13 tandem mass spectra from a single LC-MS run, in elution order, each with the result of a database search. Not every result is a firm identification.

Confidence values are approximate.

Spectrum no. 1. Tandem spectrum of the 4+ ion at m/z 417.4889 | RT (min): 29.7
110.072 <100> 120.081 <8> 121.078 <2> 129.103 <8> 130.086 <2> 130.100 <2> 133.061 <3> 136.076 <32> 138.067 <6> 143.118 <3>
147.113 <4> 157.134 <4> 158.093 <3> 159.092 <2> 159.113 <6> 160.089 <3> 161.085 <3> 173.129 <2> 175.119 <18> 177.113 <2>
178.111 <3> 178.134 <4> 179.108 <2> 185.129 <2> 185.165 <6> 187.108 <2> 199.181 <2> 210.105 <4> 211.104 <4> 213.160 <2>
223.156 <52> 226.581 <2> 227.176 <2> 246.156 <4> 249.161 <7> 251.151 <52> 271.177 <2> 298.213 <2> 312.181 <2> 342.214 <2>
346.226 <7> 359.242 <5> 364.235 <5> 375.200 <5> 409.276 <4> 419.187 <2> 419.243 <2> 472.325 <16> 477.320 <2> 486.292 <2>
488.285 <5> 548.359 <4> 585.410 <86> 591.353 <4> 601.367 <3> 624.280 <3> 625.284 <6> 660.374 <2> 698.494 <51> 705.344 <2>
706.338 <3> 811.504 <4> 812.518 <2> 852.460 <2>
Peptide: YLADAGHKPLLLEAR
Probability: 99%
Theoretical neutral mass: 1665.9202 Da; Mass error: +3.7 ppm; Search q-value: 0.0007; Neutral mass: 1665.926 Da
Interpreted peaks:
- 110.072: imm(H)
- 136.076: imm(Y)
- 175.119: y1
- 249.161: a2
- 488.285: y4
- 375.200: y3
- 246.156: y2
- 811.504: y7
- 158.093: y1-NH3
- 601.367: y5
- 660.374: y12^2
Another precursor seems to contribute: HLLLAIR, charge 2, m/z 418.28; its peaks: b2 251.151, y3 359.242, b3 364.235, y4 472.325, b4 477.320, b5 548.359, y5 585.410, y6 698.494

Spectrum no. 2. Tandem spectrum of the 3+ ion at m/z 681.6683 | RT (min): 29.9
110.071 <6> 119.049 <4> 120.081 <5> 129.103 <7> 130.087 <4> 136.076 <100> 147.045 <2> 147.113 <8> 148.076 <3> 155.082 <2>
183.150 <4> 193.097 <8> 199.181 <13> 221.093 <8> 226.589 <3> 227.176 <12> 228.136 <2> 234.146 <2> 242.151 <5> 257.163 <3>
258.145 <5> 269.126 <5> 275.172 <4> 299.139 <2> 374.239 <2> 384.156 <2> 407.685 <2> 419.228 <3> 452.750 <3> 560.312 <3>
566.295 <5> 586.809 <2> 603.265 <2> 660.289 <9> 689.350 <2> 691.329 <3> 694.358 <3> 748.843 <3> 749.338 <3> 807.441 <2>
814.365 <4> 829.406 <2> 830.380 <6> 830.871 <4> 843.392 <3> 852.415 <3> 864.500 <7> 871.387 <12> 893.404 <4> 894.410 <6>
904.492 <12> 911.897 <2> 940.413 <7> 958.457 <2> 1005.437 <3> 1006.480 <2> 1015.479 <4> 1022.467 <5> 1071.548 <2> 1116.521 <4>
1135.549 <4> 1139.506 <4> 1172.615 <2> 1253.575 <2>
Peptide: RSGGGMGGPGGPGNPLQFGQSK
Probability: 99%
Theoretical neutral mass: 2041.9752 Da; Mass error: +3.8 ppm; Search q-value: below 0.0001; Neutral mass: 2041.983 Da
Interpreted peaks:
- 904.492: y8
- 871.387: b11
- 660.289: b8
- 147.113: y1
- 129.103: y1-H2O
- 566.295: y5
- 269.126: int PGN
- 120.081: imm(F)
- 130.087: y1-NH3
- 1139.506: b14
- 814.365: b10
- 694.358: y6
- 419.228: y4
- 843.392: a11
- 452.750: y8^2
- 1172.615: y11
- 234.146: y2
- 407.685: b10^2
- 586.809: y11^2
- 807.441: y7
- 603.265: b7

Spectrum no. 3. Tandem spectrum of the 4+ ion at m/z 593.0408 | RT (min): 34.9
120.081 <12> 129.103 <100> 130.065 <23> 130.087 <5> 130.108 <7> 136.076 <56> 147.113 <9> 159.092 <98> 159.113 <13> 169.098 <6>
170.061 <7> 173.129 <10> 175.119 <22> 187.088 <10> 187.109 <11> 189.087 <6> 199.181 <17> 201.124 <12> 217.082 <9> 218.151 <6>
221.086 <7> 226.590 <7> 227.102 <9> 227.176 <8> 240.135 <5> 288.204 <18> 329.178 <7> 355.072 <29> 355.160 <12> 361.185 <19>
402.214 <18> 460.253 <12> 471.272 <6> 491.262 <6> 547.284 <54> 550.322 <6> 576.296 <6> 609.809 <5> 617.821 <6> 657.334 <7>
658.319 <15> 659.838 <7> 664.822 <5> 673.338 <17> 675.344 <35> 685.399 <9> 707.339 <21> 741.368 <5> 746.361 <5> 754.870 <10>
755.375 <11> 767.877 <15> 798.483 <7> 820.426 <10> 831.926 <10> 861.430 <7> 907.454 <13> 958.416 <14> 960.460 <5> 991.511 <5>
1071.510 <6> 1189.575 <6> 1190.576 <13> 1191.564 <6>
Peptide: KFITKDEEPEQYWQSVGER
Probability: 90%
Theoretical neutral mass: 2368.1335 Da; Mass error: +0.2 ppm; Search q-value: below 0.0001; From protein: Expressed protein (At2g05310, Q9SJ31); Neutral mass: 2368.134 Da
Interpreted peaks:
- 159.092: imm(W)
- 136.076: imm(Y)
- 547.284: y5
- 675.344: y6
- 175.119: y1
- 361.185: y3
- 673.338: b11^2
- 658.319: y6-NH3
- 159.113: int SV-CO
- 460.253: y4
- 355.160: int PEQ
- 120.081: imm(F)
- 187.109: int SV
- 755.375: b12^2 isotope
- 754.870: b12^2
- 227.102: int EP
- 861.430: y7
- 657.334: y6-H2O
- 169.098: int SV-H2O
- 991.511: b8
- 664.822: b11-NH3^2
- 746.361: b12-NH3^2

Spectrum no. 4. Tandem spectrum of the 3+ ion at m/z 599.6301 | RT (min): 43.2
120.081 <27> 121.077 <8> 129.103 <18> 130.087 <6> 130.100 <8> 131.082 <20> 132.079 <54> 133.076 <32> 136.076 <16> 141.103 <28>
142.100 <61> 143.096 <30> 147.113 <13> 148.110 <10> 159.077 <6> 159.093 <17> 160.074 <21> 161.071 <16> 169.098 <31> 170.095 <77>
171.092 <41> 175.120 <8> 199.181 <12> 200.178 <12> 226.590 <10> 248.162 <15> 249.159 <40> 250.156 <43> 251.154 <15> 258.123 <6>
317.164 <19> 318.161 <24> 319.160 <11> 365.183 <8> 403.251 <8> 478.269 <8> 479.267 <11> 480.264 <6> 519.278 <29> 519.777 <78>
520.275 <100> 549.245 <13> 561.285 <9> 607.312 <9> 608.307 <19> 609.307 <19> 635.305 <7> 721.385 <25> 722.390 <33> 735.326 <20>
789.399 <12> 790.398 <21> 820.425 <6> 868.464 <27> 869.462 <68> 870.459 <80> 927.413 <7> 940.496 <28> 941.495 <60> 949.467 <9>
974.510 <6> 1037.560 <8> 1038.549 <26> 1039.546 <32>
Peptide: KATEYGAVEIWMNER
Probability: 90%
Theoretical neutral mass: 1795.8563 Da; Mass error: +6.8 ppm; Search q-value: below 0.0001; Neutral mass: 1795.868 Da
Interpreted peaks:
- 735.326: y5
- 159.093: imm(W)
- 136.076: imm(Y)
- 549.245: y4
- 949.467: b9
- 175.120: y1
- 820.425: b8

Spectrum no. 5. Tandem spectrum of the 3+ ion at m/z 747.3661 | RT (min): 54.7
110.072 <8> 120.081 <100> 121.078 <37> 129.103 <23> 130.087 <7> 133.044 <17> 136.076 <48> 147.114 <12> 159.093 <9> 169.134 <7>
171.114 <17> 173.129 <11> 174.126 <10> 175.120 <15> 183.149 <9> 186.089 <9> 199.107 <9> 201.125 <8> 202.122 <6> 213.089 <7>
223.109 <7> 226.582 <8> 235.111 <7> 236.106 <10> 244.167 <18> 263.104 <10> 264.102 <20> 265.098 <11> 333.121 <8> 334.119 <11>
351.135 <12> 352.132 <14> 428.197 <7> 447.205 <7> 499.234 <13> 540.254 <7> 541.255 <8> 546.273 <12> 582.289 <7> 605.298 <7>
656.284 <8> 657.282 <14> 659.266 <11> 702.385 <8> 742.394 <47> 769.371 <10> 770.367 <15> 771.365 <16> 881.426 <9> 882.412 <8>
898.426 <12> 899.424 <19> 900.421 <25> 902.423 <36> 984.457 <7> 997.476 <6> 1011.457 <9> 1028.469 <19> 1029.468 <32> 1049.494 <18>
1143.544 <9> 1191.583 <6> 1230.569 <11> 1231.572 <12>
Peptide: TPFDKLPDNYFC(+57.02)PVC(+57.02)AAPK
Probability: 90%
Theoretical neutral mass: 2239.0442 Da; Mass error: +14.4 ppm; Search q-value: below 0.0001; Neutral mass: 2239.076 Da
Interpreted peaks:
- 120.081: imm(F)
- 136.076: imm(Y)
- 742.394: y7
- 902.423: y8
- 129.103: y1-H2O
- 244.167: y2
- 1049.494: y9
- 171.114: a2
- 133.044: imm(C(cam))
- 499.234: int PVC(+57.02)AA
- 147.114: y1
- 546.273: y5
- 199.107: b2
- 881.426: y15-H2O^2
- 702.385: b6
- 130.087: y1-NH3
- 428.197: int PVC(+57.02)A
- 1191.583: b10

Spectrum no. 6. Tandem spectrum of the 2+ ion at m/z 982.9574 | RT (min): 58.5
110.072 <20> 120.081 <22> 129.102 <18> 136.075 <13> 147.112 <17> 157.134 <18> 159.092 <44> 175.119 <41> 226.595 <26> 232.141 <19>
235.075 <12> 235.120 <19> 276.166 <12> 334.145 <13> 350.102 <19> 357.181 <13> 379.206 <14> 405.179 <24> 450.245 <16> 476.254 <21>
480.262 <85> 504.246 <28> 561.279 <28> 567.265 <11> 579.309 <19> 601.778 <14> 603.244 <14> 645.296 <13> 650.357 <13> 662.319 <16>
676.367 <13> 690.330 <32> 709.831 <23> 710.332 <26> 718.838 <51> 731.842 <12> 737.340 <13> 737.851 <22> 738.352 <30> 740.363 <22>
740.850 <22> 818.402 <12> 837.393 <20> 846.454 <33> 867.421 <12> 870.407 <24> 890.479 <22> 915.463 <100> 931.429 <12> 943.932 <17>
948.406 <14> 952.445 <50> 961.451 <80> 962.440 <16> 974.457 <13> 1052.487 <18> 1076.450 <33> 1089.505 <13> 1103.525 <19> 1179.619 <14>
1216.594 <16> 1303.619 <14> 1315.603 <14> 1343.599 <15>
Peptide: M(+15.99)SDLAQSLGMPPGLSEGMK
Probability: 90%
Theoretical neutral mass: 1963.9053 Da; Mass error: -2.6 ppm; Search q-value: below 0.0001; From protein: Nucleoid-associated protein At2g24020, chloroplastic (STIC2, O82230); Neutral mass: 1963.900 Da
Interpreted peaks:
- 915.463: y9
- 1103.525: y11
- 350.102: b3
- 129.102: y1-H2O
- 147.112: y1
- 1216.594: y12
- 1303.619: y13
- 974.457: precursor-NH3^2
- 818.402: y8
- 235.075: b2

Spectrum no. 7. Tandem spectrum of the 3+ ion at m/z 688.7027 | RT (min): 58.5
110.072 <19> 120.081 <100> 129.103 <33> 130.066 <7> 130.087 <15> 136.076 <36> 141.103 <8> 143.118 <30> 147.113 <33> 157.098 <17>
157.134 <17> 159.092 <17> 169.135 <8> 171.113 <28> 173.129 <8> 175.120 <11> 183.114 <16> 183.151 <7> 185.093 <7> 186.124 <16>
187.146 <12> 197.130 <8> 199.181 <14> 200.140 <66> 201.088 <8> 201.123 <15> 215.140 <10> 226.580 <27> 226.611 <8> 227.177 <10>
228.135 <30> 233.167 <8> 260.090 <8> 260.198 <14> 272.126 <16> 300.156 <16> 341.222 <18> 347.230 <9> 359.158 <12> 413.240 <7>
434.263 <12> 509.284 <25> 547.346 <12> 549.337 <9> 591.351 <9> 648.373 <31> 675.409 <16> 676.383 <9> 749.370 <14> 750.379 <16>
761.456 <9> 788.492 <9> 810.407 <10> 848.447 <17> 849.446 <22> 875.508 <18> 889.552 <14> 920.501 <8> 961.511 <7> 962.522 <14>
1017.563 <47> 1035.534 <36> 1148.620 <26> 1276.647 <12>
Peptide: EVDKLNEFAETIQISSLK
Probability: 90%
Theoretical neutral mass: 2063.0787 Da; Mass error: +3.7 ppm; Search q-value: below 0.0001; Neutral mass: 2063.086 Da
Interpreted peaks:
- 120.081: imm(F)
- 129.103: y1-H2O
- 147.113: y1
- 675.409: y6
- 750.379: b13-H2O^2
- 130.087: y1-NH3
- 201.123: a2
- 260.198: y2
- 547.346: y5
- 434.263: y4
- 810.407: b7-H2O
- 788.492: y7
- 347.230: y3
Another precursor seems to contribute: NLLC(+57.02)NLGPSFIK, charge 2, m/z 688.38; its peaks: b2 228.135, b3 341.222, y5 591.351, y6 648.373, y7 761.456, y8 875.508, y9 1035.534, y10 1148.620

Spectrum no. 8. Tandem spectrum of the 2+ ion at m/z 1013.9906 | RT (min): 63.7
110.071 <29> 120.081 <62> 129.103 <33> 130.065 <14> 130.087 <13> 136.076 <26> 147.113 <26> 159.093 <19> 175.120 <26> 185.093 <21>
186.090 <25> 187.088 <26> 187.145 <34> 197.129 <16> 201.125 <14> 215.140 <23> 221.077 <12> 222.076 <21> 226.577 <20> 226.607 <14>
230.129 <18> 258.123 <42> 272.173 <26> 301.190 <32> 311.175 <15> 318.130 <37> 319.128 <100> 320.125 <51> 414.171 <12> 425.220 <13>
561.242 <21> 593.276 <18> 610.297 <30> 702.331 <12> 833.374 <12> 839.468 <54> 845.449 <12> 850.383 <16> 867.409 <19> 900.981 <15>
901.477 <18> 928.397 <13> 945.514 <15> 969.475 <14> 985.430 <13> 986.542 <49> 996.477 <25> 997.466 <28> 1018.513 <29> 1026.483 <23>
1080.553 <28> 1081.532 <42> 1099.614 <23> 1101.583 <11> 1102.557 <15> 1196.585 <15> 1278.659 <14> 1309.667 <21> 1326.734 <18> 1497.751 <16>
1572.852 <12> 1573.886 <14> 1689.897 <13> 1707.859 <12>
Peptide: LTSGC(+57.02)TEFIDSAENILEK
Probability: 60%
Neutral mass: 2025.967 Da
Interpreted peaks:
- 120.081: imm(F)
- 187.145: a2
- 129.103: y1-H2O
- 1018.513: y9
- 147.113: y1
- 215.140: b2
- 197.129: b2-H2O
- 1278.659: y11
- 130.087: y1-NH3

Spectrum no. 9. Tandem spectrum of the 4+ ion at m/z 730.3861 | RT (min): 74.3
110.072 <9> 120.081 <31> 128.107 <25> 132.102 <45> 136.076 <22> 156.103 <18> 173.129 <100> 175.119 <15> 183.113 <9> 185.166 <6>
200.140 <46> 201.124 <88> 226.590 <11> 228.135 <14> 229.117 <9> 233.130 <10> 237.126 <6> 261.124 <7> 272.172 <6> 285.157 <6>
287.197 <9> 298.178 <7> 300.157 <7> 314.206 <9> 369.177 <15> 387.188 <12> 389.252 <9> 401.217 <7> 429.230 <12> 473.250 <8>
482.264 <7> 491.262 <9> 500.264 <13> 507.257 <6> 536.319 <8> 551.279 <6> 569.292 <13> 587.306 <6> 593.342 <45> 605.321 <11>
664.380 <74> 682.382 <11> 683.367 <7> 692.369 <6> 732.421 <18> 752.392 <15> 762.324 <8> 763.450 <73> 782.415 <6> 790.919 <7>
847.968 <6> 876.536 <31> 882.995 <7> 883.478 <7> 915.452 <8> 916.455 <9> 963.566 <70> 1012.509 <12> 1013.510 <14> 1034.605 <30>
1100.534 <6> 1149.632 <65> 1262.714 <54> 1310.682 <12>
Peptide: NIGLGLDQHVPGHGTIPLSPYFFWPR
Probability: 90%
Theoretical neutral mass: 2917.5028 Da; Mass error: +4.3 ppm; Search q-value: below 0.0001; Neutral mass: 2917.515 Da
Interpreted peaks:
- 200.140: a2
- 120.081: imm(F)
- 136.076: imm(Y)
- 175.119: y1
- 752.392: y5
- 228.135: b2
- 1013.510: y7 isotope
- 1012.509: y7
- 605.321: y4
- 110.072: imm(H)
- 916.455: y6 isotope
- 915.452: y6
- 683.367: b7
- 790.919: y13^2
- 272.172: y2
- 285.157: b3

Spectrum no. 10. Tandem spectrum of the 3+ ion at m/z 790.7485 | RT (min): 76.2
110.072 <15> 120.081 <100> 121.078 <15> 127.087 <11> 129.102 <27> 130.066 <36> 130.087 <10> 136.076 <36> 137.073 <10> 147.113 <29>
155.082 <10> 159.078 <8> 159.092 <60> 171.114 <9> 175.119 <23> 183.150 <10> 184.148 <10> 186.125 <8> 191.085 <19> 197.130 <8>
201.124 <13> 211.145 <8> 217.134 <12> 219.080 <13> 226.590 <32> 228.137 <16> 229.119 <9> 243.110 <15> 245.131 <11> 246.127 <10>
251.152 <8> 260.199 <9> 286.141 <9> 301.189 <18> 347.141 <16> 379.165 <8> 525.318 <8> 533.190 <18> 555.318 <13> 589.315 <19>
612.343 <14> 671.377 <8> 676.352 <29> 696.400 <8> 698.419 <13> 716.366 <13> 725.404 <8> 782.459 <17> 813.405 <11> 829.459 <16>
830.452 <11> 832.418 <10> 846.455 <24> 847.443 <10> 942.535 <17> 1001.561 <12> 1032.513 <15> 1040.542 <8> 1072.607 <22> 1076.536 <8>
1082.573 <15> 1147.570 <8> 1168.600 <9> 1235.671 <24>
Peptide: VEGVGIIGGEEAINWGLSGPM(+15.99)LR
Probability: 90%
Theoretical neutral mass: 2369.2049 Da; Mass error: +7.9 ppm; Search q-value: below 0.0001; From protein: NAD(P)H-quinone oxidoreductase subunit H, chloroplastic (ndhH, P56753); Neutral mass: 2369.224 Da
Interpreted peaks:
- 159.092: imm(W)
- 676.352: y6
- 846.455: y8
- 175.119: y1
- 589.315: y5
- 782.459: y8-CH4SO
- 228.137: int IGG
- 1082.573: y10-CH4SO
- 201.124: a2
- 555.318: b6
- 286.141: b3
- 229.119: b2
- 525.318: y5-CH4SO
- 1040.542: b11

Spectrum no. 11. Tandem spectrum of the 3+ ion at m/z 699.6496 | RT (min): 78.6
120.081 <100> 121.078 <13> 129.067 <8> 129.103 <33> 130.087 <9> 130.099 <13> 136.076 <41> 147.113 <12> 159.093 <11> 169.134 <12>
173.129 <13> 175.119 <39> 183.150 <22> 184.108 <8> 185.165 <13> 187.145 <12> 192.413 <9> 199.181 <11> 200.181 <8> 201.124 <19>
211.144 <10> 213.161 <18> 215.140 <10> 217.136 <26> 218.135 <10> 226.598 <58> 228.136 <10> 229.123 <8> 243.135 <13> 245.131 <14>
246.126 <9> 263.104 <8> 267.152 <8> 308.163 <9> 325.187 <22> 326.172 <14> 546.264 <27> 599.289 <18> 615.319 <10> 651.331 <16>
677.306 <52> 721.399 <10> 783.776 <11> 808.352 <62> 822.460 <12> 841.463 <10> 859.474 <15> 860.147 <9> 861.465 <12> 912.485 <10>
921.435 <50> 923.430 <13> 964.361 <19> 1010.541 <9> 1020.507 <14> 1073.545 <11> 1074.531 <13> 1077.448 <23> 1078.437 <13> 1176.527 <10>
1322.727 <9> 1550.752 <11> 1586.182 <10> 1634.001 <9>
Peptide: VGEDDFGDELVLMMNQER
Probability: 90%
Theoretical neutral mass: 2095.9191 Da; Mass error: +3.8 ppm; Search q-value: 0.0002; Neutral mass: 2095.927 Da
Interpreted peaks:
- 120.081: imm(F)
- 808.352: y6
- 677.306: y5
- 921.435: y7
- 175.119: y1
- 129.103: a2
- 546.264: y4
- 1077.448: b10
- 964.361: b9
- 1020.507: y8
- 1176.527: b11

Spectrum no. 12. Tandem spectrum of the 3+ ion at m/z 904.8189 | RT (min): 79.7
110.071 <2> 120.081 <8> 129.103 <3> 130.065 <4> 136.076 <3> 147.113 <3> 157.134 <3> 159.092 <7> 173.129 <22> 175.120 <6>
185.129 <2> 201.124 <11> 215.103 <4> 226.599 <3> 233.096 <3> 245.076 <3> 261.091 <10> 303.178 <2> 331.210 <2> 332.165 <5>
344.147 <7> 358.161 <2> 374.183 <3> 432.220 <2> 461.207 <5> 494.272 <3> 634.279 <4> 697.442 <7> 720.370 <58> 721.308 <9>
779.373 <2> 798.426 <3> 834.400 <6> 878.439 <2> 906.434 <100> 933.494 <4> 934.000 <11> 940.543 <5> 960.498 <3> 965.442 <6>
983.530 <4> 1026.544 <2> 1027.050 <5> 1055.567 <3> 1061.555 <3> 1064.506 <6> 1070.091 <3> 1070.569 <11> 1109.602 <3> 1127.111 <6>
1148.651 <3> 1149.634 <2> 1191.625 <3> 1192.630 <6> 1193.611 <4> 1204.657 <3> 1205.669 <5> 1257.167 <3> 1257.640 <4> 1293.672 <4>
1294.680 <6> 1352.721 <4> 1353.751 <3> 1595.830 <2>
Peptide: SIMELSSVGTLSTLTHDGWPLGVGVR
Probability: 90%
Theoretical neutral mass: 2711.3953 Da; Mass error: +14.6 ppm; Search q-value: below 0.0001; Neutral mass: 2711.435 Da
Interpreted peaks:
- 173.129: a2
- 201.124: b2
- 261.091: int ME
- 697.442: y7
- 159.092: imm(W)
- 175.120: y1
- 1192.630: y11
- 1294.680: y12 isotope
- 940.543: y9
- 461.207: b4
- 332.165: b3
- 933.494: y18^2
- 1293.672: y12
- 1055.567: y10
- 233.096: int ME-CO
- 1061.555: y21-NH3^2
- 331.210: y3
- 110.071: imm(H)
- 1026.544: y20^2
Another precursor seems to contribute: AIM(+15.99)SNEEFDNLKEELMWEGSSVVMLSSDEQR, charge 4, m/z 905.67; its peaks: b2 185.129, y2 303.178, y3 432.220, y5 634.279, y7 834.400, y8 965.442, y9 1064.506

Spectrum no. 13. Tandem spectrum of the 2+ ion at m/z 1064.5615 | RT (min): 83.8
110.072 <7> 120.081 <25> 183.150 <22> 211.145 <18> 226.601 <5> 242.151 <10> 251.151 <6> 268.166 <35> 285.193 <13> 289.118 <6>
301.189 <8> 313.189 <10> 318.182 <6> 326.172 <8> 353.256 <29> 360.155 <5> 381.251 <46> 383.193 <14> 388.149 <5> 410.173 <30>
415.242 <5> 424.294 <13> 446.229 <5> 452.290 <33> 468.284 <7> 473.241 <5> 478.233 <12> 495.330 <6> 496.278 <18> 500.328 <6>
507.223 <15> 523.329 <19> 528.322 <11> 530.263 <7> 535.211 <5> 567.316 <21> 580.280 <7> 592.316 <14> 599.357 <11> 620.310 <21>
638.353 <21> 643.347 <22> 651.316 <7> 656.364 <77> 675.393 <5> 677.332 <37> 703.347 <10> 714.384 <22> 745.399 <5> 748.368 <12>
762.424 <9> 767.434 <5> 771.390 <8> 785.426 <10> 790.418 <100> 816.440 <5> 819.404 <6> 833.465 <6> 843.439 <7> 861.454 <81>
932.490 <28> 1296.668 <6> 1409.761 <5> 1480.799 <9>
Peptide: ASNFDIALDDVSITTLTFGK
Probability: 90%
Theoretical neutral mass: 2127.0736 Da; Mass error: +16.4 ppm; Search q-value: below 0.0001; Neutral mass: 2127.108 Da
Interpreted peaks:
- 120.081: imm(F)
- 1480.799: y14
- 1296.668: y12
- 767.434: y7
- 1409.761: y13

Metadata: Taxon: Arabidopsis thaliana. Recorded for this sample: strain: Col-0; genotype: wild type; treatment: 15N metabolic labelling. Proteolysis: trypsin. Spectra from Orbitrap Exploris 240, fragmentation method HCD.